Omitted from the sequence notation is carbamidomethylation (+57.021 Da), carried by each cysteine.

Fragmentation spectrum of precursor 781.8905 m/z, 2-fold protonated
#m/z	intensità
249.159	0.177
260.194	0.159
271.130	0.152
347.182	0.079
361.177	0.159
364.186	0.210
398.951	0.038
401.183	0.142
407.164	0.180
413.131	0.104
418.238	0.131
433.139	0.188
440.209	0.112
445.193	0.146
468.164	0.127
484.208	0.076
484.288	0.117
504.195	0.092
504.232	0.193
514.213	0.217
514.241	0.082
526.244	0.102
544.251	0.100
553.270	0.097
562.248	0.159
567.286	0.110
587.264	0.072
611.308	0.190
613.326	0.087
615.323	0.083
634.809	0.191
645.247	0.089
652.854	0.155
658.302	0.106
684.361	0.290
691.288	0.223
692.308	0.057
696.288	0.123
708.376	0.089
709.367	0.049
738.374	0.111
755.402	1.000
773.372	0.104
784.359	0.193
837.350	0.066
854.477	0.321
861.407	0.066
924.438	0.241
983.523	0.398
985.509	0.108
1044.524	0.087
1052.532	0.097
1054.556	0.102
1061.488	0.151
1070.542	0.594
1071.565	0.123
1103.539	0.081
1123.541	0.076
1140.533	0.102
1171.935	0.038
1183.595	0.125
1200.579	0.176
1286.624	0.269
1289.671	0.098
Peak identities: a_2+ (249.159), y_2+ (260.194), b_3+ (364.186), int ESEV (445.193), y_4+ (484.288), b_5-H2O+ (562.248), y_5+ (613.326), y_12-H2O++ (634.809), y_6+ (684.361), b_6-H2O+ (691.288), y_7-NH3+ (738.374), y_7+ (755.402), prec-NH3++ (773.372), y_8+ (854.477), b_8-H2O+ (861.407), y_9+ (983.523), y_10-H2O+ (1052.532), b_10-H2O+ (1061.488), y_10+ (1070.542), y_12+ (1286.624)
Best candidate: LYSESEVAAESHLK (almost certain)
Monoisotopic mass: 1561.7624 Da; Bond coverage: 10 of 13; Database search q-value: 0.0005; Protein's organism: Mus musculus; Measured neutral mass: 1561.766 Da; Specificity: one end was not made by the enzyme; Stretches of unproven order: L1-Y2, S11-H12, L13-K14

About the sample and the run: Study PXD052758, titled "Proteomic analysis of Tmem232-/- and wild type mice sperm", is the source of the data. Organism of origin: Mus musculus. Experimental condition: material: sperm from caudal epididymis; time: 8 weeks old; multiplexed genotypes: Tmem232 knockout and wild type. For digestion, trypsin was used. The measurements were made on timsTOF Pro. Peaks come from MaxQuant's processed lists, in which most multiply charged fragments are given as 1+.